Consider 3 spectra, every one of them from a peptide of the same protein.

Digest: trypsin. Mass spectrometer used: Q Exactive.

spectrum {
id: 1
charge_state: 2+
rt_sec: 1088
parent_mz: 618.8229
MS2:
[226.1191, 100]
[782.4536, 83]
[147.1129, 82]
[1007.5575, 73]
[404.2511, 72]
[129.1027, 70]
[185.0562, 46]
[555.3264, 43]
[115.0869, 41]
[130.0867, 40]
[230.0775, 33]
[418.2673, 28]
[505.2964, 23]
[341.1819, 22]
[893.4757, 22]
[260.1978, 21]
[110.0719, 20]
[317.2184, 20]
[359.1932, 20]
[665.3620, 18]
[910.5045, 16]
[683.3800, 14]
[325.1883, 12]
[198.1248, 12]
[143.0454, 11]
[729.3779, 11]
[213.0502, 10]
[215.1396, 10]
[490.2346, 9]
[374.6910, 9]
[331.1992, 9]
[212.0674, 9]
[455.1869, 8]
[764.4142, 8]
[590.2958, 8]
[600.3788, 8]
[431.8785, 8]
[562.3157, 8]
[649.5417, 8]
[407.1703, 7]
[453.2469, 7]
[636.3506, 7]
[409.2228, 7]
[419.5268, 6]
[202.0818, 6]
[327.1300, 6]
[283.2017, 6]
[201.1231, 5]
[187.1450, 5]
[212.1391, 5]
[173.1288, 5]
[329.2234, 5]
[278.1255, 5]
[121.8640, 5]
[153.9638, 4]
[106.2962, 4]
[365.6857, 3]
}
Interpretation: DNPQVQHGTIK (0.99)
Identified fragments: y1 (147.1129), y2 (260.1978), y4 (418.2673), y5 (555.3264), y6 (683.3800), y7 (782.4536), y8 (910.5045), y9 (1007.5575), b2 (230.0775), b3 (327.1300), b4 (455.1869), y1-H2O (129.1027), y1-NH3 (130.0867), y8-NH3 (893.4757), b2-H2O (212.0674), b2-NH3 (213.0502), a2 (202.0818), internal-TI-CO (187.1450), internal-PQ-CO (198.1248), internal-TI (215.1396), internal-PQ (226.1191), internal-PQV (325.1883), internal-HGTI (409.2228), internal-PQVQ (453.2469), immonium H (110.0719)

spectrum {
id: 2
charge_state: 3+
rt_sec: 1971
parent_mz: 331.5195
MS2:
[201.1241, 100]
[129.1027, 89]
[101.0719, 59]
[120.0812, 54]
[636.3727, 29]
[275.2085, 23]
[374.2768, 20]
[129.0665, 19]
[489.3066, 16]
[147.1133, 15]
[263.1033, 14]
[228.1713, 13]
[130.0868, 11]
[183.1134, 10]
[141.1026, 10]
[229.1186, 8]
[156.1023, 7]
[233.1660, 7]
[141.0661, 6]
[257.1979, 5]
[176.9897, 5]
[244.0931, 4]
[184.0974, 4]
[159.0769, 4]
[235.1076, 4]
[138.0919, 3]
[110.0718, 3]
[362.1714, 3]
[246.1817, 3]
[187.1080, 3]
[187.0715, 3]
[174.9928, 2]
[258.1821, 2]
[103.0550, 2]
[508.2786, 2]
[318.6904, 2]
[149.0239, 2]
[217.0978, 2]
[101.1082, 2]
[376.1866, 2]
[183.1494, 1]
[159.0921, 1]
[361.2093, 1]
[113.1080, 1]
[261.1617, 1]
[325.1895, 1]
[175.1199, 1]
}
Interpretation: GADLFDVKK (0.99)
Identified fragments: y1 (147.1133), y2 (275.2085), y3 (374.2768), y4 (489.3066), y5 (636.3727), y5^2+ (318.6904), b2 (129.0665), b3 (244.0931), y1-H2O (129.1027), y1-NH3 (130.0868), y2-H2O (257.1979), y2-NH3 (258.1821), a2 (101.0719), internal-AD-CO (159.0769), internal-AD (187.0715), internal-DL-CO (201.1241), internal-VK (228.1713), internal-DL (229.1186), internal-LF-CO (233.1660), internal-FD-CO (235.1076), internal-LF (261.1617), internal-FD (263.1033), internal-FDV (362.1714), internal-DLF (376.1866), immonium K (101.1082), immonium F (120.0812)

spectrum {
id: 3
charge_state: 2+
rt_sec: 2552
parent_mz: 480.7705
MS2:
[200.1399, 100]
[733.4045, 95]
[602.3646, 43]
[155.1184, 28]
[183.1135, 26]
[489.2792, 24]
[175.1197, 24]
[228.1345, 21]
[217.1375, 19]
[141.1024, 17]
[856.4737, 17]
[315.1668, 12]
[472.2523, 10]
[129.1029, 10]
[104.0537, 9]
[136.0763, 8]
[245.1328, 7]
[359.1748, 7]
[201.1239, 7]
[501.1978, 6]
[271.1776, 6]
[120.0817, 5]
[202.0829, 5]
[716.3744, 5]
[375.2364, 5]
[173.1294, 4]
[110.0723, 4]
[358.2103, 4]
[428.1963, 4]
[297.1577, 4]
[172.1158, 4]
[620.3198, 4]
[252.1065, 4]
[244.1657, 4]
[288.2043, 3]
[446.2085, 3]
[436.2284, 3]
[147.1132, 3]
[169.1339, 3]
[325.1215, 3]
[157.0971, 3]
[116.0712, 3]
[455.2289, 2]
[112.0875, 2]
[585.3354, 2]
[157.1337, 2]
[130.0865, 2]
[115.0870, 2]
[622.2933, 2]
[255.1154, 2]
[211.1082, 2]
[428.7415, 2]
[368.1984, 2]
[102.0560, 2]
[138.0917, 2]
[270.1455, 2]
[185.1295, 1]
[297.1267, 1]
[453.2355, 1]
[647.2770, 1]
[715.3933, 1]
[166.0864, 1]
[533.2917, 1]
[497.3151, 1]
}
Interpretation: NIMINSLR (0.99)
Identified fragments: y1 (175.1197), y2 (288.2043), y3 (375.2364), y4 (489.2792), y5 (602.3646), y6 (733.4045), b2 (228.1345), b3 (359.1748), y2-NH3 (271.1776), y3-NH3 (358.2103), y5-NH3 (585.3354), y6-H2O (715.3933), y6-NH3 (716.3744), b2-NH3 (211.1082), b4-NH3 (455.2289), a2 (200.1399), internal-SL-CO (173.1294), internal-SL-H2O (183.1135), internal-SL (201.1239), internal-NS (202.0829), internal-IM-CO (217.1375), internal-IM (245.1328), internal-INS-H2O (297.1577), internal-INS (315.1668), internal-MINS (446.2085), immonium M (104.0537), immonium R-NH3 (112.0875)

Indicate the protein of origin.
Peptidase T (HMPREF9195_00208, A0AA87NU30, Treponema medium).

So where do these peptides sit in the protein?
DNPQVQHGTIK (154-164), GADLFDVKK (176-184), NIMINSLR (227-234).

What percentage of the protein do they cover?
The peptides include 28 of the 402 residues of the protein (7%).